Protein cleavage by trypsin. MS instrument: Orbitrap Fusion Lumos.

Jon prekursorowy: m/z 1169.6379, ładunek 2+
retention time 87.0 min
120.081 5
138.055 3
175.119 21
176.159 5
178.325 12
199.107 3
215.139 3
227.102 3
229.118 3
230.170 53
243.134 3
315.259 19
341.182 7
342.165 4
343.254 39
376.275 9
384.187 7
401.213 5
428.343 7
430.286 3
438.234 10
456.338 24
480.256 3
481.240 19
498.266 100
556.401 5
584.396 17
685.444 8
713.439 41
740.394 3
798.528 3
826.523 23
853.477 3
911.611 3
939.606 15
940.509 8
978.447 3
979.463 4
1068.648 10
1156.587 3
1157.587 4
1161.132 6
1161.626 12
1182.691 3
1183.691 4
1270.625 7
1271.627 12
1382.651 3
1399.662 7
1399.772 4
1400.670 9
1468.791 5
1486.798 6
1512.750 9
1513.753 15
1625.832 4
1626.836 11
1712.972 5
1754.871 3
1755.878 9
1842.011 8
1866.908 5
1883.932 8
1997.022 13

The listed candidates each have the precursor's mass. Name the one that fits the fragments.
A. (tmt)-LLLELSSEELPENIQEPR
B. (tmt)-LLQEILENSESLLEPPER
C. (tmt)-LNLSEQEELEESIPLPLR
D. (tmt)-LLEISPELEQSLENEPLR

Answer: B

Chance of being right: 99%
Fragment annotation:
175.119  y1
199.107  int. EP-CO
215.139  int. EI-CO
227.102  int. EP
230.170  cleaved tag
243.134  int. EI
315.259  a1
343.254  b1
384.187  y3-NH3
401.213  y3
428.343  a2
456.338  b2
480.256  y4-H2O
481.240  y4-NH3
498.266  y4
556.401  a3
584.396  b3
685.444  a4
713.439  b4
740.394  y6
798.528  a5
826.523  b5
853.477  y7
911.611  a6
939.606  b6
940.509  y8
1068.648  b7
1156.587  y10
1157.587  y10 13C
1161.132  precursor-NH3++
1161.626  precursor-NH3++ 13C
1182.691  b8
1183.691  b8 13C
1270.625  y11
1382.651  y12-NH3
1399.662  y12
1400.670  y12 13C
1512.750  y13
1513.753  y13 13C
1625.832  y14
1754.871  y15